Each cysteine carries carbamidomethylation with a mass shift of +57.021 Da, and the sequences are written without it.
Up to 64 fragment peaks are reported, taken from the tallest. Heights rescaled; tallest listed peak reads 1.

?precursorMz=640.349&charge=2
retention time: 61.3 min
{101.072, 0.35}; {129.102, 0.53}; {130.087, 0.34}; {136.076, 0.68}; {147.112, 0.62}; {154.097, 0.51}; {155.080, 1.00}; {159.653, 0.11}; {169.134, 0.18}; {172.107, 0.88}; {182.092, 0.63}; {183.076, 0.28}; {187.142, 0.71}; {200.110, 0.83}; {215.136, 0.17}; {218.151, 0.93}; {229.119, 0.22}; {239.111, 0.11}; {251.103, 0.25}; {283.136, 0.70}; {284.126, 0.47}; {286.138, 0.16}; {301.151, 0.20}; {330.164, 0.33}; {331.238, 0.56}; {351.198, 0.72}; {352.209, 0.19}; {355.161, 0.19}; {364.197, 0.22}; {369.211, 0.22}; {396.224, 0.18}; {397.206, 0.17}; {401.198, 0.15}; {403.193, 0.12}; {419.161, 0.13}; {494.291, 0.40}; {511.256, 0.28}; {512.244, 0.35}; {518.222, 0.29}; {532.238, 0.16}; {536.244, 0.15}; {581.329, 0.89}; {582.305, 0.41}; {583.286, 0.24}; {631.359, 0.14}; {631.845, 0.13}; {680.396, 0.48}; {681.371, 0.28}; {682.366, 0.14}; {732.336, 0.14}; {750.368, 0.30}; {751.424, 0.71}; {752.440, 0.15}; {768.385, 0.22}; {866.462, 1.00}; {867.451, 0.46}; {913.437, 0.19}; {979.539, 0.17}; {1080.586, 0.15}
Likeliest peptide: QATIDAVSYLAK
Certainty: almost certain, 99%
Modifications: none | Intensity explained: 61% | Protein match: Catabolite control protein A (ccpA, A0A0H2URS9) | Protein positions: 167-178 | Measured neutral mass: 1278.683 Da | Stretches of unproven order: Q1-A2
Assigned peaks: 101.072 is a1; 129.102 is y1-H2O; 130.087 is y1-NH3; 136.076 is Imm-Y; 147.112 is y1; 172.107 is a2; 182.092 is b2-H2O; 183.076 is b2-NH3; 218.151 is y2; 229.119 is internal ID; 251.103 is internal SY; 283.136 is b3-H2O; 284.126 is b3-NH3; 286.138 is internal DAV; 301.151 is b3; 330.164 is internal TID; 331.238 is y3; 396.224 is b4-H2O; 397.206 is b4-NH3; 494.291 is y4; 511.256 is b5-H2O; 512.244 is b5-NH3; 581.329 is y5; 631.845 is parent-NH3(2+); 680.396 is y6; 751.424 is y7; 768.385 is b8-H2O; 866.462 is y8; 979.539 is y9; 1080.586 is y10

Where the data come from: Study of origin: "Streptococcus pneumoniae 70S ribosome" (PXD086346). Taxonomy: Streptococcus pneumoniae TIGR4. Conditions of this sample: strain: TIGR4; material: purified 70S ribosome; extract: in-gel trypsin digest, three gel slices. Proteolytic enzyme: trypsin. Measurements were performed with Q Exactive HF as the instrument.